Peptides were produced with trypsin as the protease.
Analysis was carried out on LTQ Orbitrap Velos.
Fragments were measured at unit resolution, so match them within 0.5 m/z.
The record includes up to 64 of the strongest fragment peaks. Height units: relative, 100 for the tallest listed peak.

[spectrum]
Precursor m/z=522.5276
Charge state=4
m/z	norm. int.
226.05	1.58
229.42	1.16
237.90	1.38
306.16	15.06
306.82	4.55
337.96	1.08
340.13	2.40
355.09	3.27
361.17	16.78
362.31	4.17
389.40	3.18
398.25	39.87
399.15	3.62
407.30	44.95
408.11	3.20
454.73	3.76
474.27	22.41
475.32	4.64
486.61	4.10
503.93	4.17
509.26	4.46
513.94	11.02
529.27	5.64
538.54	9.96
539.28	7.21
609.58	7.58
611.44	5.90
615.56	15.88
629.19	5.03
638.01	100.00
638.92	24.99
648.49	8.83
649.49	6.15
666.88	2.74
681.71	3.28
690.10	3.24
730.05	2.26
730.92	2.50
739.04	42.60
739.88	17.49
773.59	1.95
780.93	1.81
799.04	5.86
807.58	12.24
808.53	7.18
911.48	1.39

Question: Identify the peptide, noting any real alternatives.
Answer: GSVAARPIRGPPDSDHIWR (firm)

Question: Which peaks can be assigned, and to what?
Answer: y4^2+ = 306.16; y2 = 361.17; y2 iso1 = 362.31; y6^2+ = 407.30; y3 = 474.27; y3 iso1 = 475.32; y16^3+ = 615.56; b13^2+ = 638.01; y17^3+ = 648.49; b15^2+ = 739.04; b16^2+ = 807.58

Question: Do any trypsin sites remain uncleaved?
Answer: missed=1; after R9.